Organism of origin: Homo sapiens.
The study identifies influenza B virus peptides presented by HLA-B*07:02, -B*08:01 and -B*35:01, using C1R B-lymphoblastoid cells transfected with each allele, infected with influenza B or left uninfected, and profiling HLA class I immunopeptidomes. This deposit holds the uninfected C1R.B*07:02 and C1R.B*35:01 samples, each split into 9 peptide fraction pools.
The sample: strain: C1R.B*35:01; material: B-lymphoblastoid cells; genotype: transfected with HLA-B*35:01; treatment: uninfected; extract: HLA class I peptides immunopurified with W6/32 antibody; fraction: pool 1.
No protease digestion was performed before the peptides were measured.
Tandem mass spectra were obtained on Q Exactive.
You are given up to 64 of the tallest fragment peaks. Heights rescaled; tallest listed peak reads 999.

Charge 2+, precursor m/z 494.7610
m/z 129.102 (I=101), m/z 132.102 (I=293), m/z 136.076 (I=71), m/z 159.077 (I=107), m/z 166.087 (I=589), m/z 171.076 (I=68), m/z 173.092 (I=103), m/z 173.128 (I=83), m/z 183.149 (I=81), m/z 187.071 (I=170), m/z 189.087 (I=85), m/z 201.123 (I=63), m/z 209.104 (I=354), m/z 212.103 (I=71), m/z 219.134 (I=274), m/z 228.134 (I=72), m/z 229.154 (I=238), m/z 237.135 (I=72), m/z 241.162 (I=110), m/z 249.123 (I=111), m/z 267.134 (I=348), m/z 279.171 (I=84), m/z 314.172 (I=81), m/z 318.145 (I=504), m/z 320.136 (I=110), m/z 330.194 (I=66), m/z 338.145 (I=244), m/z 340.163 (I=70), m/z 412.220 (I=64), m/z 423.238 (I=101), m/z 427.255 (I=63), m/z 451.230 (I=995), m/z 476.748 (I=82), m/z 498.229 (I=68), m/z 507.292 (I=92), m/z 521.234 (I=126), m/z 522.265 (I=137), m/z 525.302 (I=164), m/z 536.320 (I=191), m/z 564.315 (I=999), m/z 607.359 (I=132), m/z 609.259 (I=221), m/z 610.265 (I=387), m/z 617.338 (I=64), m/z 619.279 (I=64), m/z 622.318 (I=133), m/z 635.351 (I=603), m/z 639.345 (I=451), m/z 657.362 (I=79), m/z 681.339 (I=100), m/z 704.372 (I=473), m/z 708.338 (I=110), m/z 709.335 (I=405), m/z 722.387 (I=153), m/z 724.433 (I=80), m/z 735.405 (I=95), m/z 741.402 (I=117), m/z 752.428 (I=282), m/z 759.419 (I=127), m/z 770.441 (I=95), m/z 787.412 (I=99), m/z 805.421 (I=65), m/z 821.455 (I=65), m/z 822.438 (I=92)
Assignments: 166.087 is y1, 267.134 is y2, 209.104 is b2, 338.145 is b3, 451.230 is b4, 564.315 is b5, 635.351 is b6, 722.387 is b7, 412.220 is b8(2+), 249.123 is y2-18, 320.136 is b3-18, 617.338 is b6-18, 704.372 is b7-18, 805.421 is b8-18, 423.238 is a4, 536.320 is a5, 607.359 is a6, 159.077 is int(AS), 171.076 is int(ST-18), 189.087 is int(ST), 314.172 is int(AEL), 427.255 is int(AELI)
Suggested sequence: HAELIASTF (high, 99%)
PTMs: none; Formula: C45H69N11O14; Theoretical neutral mass: 987.5025 Da; Error: +5.0 ppm; Matched intensity: 49%; Organism: Homo sapiens; Observed mass: 987.507 Da; Residues whose order the peaks leave open: H1-A2